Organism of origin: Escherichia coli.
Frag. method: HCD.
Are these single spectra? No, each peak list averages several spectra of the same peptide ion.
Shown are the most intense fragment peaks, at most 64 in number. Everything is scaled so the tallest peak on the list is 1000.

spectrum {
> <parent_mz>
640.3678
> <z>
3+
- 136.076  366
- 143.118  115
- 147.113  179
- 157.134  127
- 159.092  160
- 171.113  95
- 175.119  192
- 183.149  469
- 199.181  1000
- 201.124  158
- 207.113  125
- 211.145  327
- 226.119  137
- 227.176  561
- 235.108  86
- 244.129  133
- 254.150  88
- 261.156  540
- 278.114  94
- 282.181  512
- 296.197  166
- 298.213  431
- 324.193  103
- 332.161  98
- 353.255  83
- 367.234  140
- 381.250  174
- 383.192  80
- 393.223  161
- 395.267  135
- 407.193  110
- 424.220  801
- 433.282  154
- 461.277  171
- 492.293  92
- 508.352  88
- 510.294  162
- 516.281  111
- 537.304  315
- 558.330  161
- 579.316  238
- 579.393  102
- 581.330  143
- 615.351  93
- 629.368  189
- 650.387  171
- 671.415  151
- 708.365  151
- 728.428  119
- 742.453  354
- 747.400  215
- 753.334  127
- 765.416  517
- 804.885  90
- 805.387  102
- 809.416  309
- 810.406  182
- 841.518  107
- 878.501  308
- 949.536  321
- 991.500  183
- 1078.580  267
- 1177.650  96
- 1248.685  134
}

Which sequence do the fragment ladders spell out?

The 3+ precursor ion, m/z 640.3678, has neutral mass 1918.082 Da.

Beginning at water plus a proton (19.018), read the y ions from the C-terminus:
y1 147.113: +128.095 = K
y2 261.156: +114.043 = N
y3 424.220: +163.064 = Y
y4 537.304: +113.084 = L/I
y5 650.387: +113.083 = L/I
y6 765.416: +115.029 = a mass that would fit D
y7 878.501: +113.085 = L/I
y8 949.536: +71.035 = A
y9 1078.580: +129.044 = E
y10 1177.650: +99.070 = V
y11 1248.685: +71.035 = A
Spacing between the final y ion and MH+: 670.40 = a gap of unknown composition

b ladder, starting at 1.007 for a proton, read from the N-terminus:
b2 227.176: +226.169 = a mass that would fit L/I + L/I
b3 298.213: +71.037 = A
b4 461.277: +163.064 = Y
b5 558.330: +97.053 = P
b6 671.415: +113.085 = L/I
b7 742.453: +71.038 = A
b8 841.518: +99.065 = V

Partial sequence: (226.169 Da)AYPLAVEAL(115.029 Da)LLYNK. Leu and Ile weigh the same, so both are written L.

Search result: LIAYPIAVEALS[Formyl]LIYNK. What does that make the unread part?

226.169 Da is LI, whose residues add up to 226.168.
115.029 Da is S[Formyl], whose residues add up to 115.027.
The peptide's calculated mass is 1918.082 Da.

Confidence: 99%
Interpreted peaks:
- 199.181: a2
- 424.220: y3
- 227.176: b2
- 261.156: y2
- 765.416: y6
- 282.181: int(PIA)
- 183.149: int(PI-CO)
- 298.213: b3
- 136.076: Imm-Y
- 742.453: b7
- 211.145: int(PI)
- 949.536: y8
- 537.304: y4
- 878.501: y7
- 1078.580: y9
- 747.400: y6-H2O
- 147.113: y1
- 381.250: int(PIAV)
- 461.277: b4
- 650.387: y5
- 510.294: int(PIAVE)
- 558.330: b5
- 433.282: a4
- 671.415: b6
- 581.330: int(PIAVEA)
- 1248.685: y11
- 244.129: y2-NH3
- 207.113: int(AY-CO)
- 143.118: int(AV-CO)
- 407.193: y3-NH3
- 841.518: b8
- 332.161: int(AYP)
- 1177.650: y10
- 171.113: int(AV)
- 278.114: int(YN)
- 235.108: int(AY)